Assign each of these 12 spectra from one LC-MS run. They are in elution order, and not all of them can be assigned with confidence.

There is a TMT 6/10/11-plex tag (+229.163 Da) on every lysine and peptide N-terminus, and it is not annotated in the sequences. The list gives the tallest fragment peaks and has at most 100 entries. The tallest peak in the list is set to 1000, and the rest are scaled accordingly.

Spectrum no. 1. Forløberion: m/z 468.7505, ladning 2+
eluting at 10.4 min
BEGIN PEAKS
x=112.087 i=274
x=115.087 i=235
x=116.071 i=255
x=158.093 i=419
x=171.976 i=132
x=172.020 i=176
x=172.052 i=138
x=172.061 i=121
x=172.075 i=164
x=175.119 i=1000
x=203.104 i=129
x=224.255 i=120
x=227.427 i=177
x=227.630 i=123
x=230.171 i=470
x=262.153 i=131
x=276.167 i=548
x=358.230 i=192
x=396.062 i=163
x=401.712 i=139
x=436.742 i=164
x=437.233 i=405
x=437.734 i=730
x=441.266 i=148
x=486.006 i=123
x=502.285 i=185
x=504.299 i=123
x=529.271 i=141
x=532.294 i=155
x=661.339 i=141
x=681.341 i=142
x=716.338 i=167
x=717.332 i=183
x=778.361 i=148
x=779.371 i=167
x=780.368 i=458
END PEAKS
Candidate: no confident match

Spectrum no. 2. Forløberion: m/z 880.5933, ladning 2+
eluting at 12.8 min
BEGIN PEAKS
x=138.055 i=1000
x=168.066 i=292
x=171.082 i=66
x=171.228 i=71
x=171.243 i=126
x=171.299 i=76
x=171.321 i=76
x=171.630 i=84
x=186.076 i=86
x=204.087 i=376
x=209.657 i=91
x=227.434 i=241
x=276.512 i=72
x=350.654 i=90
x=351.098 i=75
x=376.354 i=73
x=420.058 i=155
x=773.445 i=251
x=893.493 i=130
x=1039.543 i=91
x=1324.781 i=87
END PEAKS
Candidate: unknown

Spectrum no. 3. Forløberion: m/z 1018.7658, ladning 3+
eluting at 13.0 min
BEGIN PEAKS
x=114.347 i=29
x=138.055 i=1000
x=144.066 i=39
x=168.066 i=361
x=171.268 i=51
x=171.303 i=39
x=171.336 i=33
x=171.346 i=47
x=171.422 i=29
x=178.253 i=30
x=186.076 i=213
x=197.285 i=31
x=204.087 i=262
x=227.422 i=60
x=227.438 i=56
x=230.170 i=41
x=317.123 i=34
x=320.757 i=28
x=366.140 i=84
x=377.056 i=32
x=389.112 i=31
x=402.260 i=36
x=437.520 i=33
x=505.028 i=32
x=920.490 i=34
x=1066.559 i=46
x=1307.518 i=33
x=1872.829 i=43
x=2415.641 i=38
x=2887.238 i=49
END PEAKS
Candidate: unidentified

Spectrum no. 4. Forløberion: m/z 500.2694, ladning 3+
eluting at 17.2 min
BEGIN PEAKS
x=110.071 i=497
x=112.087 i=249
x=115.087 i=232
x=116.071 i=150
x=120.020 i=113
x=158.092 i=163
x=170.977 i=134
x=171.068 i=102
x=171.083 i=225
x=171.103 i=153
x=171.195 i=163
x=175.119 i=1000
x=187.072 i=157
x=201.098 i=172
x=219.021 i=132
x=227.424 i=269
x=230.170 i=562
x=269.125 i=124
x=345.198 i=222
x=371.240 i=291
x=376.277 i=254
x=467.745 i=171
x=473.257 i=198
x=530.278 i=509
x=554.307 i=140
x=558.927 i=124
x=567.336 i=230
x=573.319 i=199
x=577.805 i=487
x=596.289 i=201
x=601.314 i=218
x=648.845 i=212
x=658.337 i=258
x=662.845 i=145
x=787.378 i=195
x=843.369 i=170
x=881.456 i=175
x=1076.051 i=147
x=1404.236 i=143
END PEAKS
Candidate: no peptide assigned

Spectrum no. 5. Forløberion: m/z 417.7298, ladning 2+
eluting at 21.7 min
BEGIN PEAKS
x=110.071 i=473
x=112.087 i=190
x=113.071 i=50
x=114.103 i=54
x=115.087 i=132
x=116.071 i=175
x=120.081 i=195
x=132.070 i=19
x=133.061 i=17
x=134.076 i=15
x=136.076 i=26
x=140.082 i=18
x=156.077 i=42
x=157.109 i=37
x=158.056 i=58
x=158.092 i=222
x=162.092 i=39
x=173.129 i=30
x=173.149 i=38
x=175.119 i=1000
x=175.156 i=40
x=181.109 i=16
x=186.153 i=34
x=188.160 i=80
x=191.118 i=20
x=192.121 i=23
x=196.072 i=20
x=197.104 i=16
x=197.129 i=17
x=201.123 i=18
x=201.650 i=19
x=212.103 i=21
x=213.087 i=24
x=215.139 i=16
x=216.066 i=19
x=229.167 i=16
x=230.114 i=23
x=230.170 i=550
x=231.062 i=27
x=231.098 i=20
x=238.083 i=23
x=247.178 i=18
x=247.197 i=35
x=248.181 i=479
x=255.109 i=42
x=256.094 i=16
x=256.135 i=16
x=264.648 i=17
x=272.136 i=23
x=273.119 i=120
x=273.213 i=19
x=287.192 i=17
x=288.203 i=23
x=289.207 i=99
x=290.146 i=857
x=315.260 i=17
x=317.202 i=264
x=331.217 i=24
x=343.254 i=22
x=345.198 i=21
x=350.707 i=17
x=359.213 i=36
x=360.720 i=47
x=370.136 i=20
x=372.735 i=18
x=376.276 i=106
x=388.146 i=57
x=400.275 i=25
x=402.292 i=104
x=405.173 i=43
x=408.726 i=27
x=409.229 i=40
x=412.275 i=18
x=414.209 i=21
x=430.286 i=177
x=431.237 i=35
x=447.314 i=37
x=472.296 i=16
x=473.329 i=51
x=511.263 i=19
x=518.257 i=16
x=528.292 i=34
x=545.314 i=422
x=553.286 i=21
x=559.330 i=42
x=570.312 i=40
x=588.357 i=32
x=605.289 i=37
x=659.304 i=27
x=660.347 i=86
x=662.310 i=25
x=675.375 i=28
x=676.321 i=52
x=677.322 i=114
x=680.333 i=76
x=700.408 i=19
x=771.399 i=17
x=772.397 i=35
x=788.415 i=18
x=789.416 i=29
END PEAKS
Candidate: none found

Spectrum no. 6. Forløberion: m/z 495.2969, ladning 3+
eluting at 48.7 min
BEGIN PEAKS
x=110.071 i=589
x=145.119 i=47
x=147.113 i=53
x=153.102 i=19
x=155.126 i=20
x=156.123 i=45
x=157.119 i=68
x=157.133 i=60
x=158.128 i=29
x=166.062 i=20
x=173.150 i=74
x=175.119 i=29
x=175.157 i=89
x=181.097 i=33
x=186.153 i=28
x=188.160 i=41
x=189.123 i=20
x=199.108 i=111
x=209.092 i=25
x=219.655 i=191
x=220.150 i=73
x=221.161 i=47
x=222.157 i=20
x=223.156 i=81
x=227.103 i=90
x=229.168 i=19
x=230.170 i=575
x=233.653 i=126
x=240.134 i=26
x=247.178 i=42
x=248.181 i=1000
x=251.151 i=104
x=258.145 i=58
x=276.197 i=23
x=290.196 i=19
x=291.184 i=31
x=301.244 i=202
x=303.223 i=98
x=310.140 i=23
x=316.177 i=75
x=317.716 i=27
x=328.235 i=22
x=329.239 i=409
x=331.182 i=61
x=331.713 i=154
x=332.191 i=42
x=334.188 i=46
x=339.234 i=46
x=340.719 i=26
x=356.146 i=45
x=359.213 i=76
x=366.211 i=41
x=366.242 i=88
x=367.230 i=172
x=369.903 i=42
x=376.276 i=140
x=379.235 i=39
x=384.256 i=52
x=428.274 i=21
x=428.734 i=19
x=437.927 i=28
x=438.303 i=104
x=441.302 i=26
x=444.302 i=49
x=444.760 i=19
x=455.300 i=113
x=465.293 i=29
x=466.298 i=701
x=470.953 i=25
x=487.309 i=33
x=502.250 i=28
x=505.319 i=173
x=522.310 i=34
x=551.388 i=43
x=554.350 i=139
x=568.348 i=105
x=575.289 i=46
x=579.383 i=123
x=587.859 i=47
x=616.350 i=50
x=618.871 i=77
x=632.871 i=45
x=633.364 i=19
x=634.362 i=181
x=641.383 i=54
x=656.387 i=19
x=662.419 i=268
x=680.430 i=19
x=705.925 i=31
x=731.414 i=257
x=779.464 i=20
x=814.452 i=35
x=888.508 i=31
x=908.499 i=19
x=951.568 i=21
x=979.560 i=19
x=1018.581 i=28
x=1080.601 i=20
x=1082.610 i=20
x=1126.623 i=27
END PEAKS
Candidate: no reliable match

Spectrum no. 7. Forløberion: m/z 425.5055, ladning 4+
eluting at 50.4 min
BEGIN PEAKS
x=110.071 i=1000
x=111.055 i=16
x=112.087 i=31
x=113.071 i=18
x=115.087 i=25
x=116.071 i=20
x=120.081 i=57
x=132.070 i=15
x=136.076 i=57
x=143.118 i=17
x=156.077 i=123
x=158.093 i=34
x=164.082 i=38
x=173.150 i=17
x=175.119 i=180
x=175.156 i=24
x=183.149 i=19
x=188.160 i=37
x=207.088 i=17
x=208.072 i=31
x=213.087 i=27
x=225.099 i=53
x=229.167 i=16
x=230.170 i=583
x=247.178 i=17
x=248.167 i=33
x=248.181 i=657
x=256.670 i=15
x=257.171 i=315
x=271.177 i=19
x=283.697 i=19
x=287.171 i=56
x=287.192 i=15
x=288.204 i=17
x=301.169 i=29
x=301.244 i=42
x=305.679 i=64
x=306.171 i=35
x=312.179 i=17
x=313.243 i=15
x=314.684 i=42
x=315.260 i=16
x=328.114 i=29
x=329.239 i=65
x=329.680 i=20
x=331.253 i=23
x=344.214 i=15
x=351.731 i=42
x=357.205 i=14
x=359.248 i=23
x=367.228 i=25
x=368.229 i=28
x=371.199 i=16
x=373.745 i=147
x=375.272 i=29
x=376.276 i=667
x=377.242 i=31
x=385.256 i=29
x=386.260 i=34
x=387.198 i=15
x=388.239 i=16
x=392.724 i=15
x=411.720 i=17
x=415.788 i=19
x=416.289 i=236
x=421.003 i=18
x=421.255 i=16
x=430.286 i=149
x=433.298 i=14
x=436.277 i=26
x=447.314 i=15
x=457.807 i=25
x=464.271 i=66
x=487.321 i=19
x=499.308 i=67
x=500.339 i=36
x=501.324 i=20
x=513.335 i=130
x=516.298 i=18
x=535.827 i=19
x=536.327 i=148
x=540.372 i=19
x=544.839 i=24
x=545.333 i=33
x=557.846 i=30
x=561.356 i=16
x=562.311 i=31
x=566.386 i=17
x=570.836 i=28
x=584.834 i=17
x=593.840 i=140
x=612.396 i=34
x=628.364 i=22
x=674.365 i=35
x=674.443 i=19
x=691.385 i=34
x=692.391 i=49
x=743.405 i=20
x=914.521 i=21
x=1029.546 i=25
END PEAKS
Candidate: no peptide assigned

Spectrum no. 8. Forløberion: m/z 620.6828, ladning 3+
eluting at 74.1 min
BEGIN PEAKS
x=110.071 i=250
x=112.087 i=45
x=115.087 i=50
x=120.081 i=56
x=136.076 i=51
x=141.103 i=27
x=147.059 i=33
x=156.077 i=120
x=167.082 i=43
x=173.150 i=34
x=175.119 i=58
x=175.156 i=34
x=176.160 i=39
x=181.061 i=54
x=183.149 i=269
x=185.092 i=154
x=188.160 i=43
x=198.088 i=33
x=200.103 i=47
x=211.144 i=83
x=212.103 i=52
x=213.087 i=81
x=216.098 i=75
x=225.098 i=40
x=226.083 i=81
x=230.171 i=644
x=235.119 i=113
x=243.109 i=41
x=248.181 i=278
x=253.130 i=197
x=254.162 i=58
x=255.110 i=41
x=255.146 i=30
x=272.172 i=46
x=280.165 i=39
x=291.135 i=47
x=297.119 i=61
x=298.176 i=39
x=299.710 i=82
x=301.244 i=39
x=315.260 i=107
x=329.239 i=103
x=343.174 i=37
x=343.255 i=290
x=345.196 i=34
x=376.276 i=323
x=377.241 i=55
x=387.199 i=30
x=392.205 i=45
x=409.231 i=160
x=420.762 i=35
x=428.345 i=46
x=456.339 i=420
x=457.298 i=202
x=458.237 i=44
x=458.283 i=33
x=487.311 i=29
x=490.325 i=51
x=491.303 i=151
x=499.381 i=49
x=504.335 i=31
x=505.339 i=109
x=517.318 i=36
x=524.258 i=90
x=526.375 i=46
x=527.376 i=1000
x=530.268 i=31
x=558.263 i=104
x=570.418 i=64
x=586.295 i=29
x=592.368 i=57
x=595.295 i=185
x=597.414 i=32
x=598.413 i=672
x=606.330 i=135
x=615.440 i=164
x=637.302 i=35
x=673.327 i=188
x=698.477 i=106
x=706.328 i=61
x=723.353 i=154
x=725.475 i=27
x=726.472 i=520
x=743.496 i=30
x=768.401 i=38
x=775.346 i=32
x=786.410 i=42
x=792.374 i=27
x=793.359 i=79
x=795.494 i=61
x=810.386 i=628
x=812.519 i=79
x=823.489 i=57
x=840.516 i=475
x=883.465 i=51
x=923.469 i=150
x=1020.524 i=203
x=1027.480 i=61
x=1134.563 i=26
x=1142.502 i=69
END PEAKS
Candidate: none found

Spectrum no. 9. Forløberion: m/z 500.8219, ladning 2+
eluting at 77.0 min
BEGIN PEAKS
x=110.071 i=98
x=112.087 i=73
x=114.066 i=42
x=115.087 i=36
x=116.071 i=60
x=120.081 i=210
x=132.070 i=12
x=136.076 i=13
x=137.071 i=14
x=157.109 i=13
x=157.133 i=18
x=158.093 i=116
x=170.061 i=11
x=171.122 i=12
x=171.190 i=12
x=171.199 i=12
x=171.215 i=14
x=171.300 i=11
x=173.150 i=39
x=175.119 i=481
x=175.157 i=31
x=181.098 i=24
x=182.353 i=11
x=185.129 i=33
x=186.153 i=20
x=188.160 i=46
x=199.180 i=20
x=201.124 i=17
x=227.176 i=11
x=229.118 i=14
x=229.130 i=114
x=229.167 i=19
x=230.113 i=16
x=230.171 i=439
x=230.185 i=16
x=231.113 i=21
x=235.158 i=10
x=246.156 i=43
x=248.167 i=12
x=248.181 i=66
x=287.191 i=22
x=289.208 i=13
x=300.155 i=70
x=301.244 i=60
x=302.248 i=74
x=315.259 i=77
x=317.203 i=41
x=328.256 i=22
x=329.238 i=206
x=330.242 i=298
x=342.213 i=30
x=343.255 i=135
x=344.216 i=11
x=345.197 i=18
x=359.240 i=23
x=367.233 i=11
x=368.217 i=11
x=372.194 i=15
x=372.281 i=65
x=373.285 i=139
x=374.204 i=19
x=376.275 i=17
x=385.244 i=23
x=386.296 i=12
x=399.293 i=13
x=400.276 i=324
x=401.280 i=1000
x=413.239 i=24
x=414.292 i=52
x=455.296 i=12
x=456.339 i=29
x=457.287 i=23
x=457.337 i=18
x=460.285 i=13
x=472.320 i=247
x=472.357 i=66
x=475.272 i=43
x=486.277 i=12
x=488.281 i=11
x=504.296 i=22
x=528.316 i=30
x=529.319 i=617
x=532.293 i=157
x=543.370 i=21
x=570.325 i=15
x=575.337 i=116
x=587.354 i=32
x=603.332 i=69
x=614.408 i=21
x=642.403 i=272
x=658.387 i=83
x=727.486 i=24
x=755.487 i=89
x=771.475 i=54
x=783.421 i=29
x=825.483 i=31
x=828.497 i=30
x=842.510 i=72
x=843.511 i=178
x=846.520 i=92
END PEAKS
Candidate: LADIIAR
Probability: 0.45
Alternative assignments: LADLLAR, probability 0.45
Identified fragments (best match):
mz,ion
112.087,imm. R-NH3
157.109,y1-H2O
158.093,y1-NH3
175.119,y1
229.130,y2-NH3
230.171,tag ion
246.156,y2
300.155,internal ADI
315.259,a1
342.213,y3-NH3
343.255,b1
359.240,y3
386.296,a2
413.239,internal ADII
414.292,b2
455.296,y4-NH3
472.320,y4
529.319,b3
570.325,y5-NH3
587.354,y5
614.408,a4
642.403,b4
658.387,y6
755.487,b5

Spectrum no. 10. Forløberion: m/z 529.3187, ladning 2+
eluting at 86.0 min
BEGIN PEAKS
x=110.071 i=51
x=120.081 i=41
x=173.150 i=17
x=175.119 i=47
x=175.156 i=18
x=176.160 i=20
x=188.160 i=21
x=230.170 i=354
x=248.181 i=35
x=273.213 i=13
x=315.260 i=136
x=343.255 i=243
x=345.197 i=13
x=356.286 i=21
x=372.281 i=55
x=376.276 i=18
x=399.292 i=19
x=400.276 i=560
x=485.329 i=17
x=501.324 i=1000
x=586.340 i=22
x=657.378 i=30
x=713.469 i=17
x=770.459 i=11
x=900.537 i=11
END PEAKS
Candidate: not identified

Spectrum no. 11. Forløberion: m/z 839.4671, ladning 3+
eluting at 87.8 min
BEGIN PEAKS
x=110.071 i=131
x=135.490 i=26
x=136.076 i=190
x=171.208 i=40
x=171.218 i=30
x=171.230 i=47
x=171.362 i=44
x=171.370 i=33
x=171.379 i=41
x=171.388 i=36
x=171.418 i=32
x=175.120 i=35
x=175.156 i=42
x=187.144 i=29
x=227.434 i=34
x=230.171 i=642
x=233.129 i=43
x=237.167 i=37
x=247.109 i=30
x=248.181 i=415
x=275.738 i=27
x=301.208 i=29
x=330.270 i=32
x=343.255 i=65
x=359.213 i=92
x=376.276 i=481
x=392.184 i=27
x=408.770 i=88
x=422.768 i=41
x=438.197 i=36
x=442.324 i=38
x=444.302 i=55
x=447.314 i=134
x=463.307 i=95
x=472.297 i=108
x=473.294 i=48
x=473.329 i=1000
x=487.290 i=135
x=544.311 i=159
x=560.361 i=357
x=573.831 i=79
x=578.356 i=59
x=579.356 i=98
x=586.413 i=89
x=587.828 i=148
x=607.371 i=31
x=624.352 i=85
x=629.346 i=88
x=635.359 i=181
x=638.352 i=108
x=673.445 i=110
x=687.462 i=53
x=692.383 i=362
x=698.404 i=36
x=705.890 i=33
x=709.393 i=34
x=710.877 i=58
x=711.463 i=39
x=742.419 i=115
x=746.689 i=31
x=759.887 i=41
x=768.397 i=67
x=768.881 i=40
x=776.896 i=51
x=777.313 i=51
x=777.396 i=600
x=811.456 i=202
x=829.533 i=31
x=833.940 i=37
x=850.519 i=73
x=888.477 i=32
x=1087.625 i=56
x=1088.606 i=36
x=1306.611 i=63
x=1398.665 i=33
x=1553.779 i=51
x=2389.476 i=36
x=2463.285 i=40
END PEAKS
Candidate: unidentified

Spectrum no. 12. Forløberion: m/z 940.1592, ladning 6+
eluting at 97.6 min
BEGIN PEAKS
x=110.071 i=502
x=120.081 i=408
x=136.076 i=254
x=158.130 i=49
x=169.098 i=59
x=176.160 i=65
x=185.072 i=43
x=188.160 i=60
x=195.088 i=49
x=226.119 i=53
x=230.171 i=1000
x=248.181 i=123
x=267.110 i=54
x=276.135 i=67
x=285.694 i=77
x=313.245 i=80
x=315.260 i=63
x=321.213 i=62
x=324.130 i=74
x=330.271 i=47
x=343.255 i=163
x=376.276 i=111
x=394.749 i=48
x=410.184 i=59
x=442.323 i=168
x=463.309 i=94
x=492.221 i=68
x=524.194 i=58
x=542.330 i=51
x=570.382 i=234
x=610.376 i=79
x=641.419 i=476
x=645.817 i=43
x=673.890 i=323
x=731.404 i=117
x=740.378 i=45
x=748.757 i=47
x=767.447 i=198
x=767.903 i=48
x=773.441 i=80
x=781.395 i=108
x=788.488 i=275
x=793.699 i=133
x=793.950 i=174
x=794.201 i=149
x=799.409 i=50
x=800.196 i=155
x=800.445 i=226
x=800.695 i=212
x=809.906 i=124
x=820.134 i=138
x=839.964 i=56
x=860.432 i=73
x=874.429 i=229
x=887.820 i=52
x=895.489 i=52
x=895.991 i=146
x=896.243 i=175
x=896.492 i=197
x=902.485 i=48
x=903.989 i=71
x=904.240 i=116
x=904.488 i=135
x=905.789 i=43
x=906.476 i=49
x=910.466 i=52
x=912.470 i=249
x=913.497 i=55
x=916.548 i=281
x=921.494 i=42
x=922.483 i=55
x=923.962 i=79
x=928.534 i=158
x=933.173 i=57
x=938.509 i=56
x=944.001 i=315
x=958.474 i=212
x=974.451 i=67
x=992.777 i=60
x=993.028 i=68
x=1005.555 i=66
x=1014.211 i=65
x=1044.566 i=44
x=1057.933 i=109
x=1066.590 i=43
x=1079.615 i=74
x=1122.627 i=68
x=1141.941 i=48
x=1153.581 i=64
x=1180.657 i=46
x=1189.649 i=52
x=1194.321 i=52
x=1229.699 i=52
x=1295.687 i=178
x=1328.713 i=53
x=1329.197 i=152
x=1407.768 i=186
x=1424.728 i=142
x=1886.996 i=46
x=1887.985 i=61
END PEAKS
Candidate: none found

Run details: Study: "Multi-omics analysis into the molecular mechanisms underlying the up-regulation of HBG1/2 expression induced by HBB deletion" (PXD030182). The sample under study is from Homo sapiens. The study asks how homozygous knockout of HBB in the human erythroid progenitor cell line HUDEP2 leads to up-regulation of HBG1/2 (fetal globin). Wild-type and HBB-knockout cells (three biological replicates each) were compared by ATAC-seq, RNA-seq, TMT-labelled proteomics and TiO2-enriched phosphoproteomics. Experimental condition: strain: HUDEP2; material: cells; mixed conditions: wild type and HBB knockout. The proteins had been digested by trypsin. Instrument: LTQ Orbitrap; fragmentation: HCD.